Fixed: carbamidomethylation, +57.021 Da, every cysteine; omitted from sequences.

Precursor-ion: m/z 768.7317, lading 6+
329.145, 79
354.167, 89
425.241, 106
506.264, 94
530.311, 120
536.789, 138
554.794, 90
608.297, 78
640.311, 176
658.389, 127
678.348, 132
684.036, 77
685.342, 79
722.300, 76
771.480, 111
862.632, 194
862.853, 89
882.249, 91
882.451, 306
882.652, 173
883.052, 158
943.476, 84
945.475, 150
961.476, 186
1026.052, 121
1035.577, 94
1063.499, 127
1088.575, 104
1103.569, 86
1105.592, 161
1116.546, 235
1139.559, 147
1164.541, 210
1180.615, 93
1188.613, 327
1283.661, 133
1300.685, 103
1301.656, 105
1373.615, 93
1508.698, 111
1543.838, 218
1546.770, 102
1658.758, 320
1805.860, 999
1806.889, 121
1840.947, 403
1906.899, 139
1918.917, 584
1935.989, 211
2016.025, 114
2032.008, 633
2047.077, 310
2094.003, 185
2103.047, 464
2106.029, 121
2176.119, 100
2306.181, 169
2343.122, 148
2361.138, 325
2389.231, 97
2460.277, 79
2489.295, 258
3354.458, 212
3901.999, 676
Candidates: {"SIVDYKPNLDLLEQQHQLIQEALIFDNKHTNYTMEHIR": "90%"}
Molecular formula: C205H320N56O63S
From protein: Alpha-actinin-4 (ACTN4, O43707)
Residues: 696-733
Precursor neutral mass: 4606.347 Da
Residues whose order the peaks leave open: S1-K6, P7-Q20, D26-H29, N31-T33, M34-R38
Explained peaks: 329.15 int(QEA); 506.26 int(VDYK); 640.31 y15^3+; 685.34 y5; 1063.50 y8; 1116.55 y18^2+; 1164.54 y9; 1188.61 b20^2+; 1658.76 y13; 1805.86 y14; 1918.92 y15; 2032.01 y16; 2103.05 y17; 2343.12 y19-NH3; 3902.00 y32
Probably mixed in: GFFDPNTHENLTYLQLLER, charge 3, m/z 769.72; its peaks: 658.39 y5; 1035.58 y8; 1373.62 b12; 1840.95 y15

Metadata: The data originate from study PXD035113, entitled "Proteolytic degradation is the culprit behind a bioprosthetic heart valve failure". Species sampled: Homo sapiens. The proteins were cleaved with trypsin. The measurements were made on maXis.